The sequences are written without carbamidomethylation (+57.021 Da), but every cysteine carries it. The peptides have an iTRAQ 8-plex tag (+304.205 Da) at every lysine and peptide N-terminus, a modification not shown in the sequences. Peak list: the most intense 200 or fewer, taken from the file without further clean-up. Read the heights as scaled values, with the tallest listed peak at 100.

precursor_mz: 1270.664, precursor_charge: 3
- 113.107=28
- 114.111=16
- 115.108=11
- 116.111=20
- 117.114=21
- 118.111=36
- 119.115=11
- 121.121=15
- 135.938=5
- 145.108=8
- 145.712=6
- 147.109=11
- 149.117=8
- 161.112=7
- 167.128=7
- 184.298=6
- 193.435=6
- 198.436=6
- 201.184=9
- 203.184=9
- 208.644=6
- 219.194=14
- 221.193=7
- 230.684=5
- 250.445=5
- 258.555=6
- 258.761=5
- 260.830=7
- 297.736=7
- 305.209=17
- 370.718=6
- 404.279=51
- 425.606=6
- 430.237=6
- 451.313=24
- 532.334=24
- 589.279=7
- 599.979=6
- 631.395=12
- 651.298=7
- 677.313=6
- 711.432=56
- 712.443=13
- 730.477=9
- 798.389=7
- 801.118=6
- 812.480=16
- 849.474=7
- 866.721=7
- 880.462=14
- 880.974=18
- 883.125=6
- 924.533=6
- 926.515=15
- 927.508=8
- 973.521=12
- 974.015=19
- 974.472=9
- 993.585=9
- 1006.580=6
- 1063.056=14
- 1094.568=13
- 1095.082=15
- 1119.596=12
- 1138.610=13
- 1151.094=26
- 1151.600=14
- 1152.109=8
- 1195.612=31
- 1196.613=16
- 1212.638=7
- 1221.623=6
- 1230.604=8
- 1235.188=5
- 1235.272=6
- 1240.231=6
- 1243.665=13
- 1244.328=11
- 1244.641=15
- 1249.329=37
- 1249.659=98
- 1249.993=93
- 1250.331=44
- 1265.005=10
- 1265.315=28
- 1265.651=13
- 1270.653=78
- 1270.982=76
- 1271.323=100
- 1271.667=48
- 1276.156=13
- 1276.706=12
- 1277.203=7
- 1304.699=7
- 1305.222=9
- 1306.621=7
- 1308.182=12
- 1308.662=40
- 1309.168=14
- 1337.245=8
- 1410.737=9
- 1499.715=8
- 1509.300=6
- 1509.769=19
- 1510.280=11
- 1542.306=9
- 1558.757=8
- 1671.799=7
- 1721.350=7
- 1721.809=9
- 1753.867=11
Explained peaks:
  451.313 y1 +K
  711.432 y3 +PY
  812.480 y4 +T
  926.515 y5 +N
  1138.610 y7 +PD
  1195.612 y8 +G
  1509.769 y10 +WQ
  404.279 b1 +V
  532.334 b2 +Q
  631.395 b3 +V
  730.477 b4 +V
  1221.623 b8
  880.462 b13²⁺
  1094.568 b17²⁺
  1151.094 b18²⁺ +L
  1308.182 b20²⁺ +WQ
  1499.715 b24²⁺
  973.521 b6-H2O
  1671.799 b27-NH3²⁺
  1265.005 precursor-NH3³⁺
  1270.653 precursor³⁺
  305.209 intact tag
  113.107 tag reporter
  114.111 tag reporter
  115.108 tag reporter
  116.111 tag reporter
  117.114 tag reporter
  118.111 tag reporter
  119.115 tag reporter
  121.121 tag reporter
  1151.600 b18²⁺+i
  1152.109 b18²⁺+2i
  1196.613 y8+i
  1270.982 precursor³⁺+i
  1271.323 precursor³⁺+2i
  1271.667 precursor³⁺+3i
Suggested sequence: VQVVM[Oxidation]NTEGRPLDADIELWQGPDNTPYK [90%]
Mods: oxidation on M5; Molecular formula: C154[13C]14H265N43[15N]2O53S; Theoretical neutral mass: 3808.9555 Da; Backbone bonds with an ion: 14 of 27; Observed mass: 3808.970 Da; Order not fixed by the main ion series: M5-E8, G9-D13, A14-E17, W19-Q20, P22-D23, P26-Y27

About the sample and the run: The sample was obtained from Phaeodactylum tricornutum. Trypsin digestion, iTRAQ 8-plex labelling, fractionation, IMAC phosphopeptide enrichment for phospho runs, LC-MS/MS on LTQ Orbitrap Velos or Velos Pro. Experimental condition: material: cells. The protease here was trypsin. Acquisition instrument: LTQ Orbitrap Velos.